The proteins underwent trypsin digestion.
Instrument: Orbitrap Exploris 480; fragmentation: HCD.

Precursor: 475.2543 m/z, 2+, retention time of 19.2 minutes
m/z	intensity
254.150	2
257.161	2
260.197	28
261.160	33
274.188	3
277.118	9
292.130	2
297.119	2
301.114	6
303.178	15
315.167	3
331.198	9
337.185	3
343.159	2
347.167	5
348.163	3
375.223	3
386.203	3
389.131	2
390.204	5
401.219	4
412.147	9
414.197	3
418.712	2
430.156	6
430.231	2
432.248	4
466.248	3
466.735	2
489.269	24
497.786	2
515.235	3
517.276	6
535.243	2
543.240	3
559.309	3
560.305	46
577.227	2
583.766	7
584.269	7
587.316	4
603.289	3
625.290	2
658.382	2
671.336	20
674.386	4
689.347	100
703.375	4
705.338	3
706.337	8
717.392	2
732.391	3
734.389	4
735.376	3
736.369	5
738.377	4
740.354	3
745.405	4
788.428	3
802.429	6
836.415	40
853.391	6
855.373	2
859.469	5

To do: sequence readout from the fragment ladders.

The neutral mass of the precursor (m/z 475.2543, 2+) is 948.494 Da.

In the y series, reading runs from the C-terminus and begins at water plus a proton (19.018):
y2 260.197: +241.179 = perhaps K + L/I (order unknown)
y3 375.223: +115.026 = D
y4 432.248: +57.025 = G
y5 489.269: +57.021 = G
y6 560.305: +71.036 = A
y7 689.347: +129.042 = E
y8 836.415: +147.068 = F
Interval from the last y ion to the full peptide (MH+): 113.09 = L/I

The b-ion series, read from the N-terminus, with a start of 1.007 (one proton):
b2 261.160: +260.153 = perhaps F + L/I (order unknown)
b3 390.204: +129.044 = E

The steps fix LFEAGGD(241.179 Da), where a mass stands for residues that they leave open. L is written for L/I.

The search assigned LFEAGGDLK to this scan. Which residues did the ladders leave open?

Gap 241.179 -> LK (241.179)
Peptide mass: 948.492 Da (calculated).

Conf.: almost certain, 99%
Explained peaks: 689.35 -> y7, 560.31 -> y6, 836.42 -> y8, 261.16 -> b2, 260.20 -> y2, 489.27 -> y5, 671.34 -> y7-H2O, 277.12 -> int FE, 301.11 -> int AGGD, 390.20 -> b3, 432.25 -> y4, 466.25 -> prec-H2O²⁺, 375.22 -> y3, 418.71 -> y8²⁺, 343.16 -> int GGDL
Another precursor seems to contribute: FGSVLDPSK, 2+, precursor 475.25. Ions: 292.13 -> b3, 331.20 -> y3, 559.31 -> y5, 658.38 -> y6, 802.43 -> y8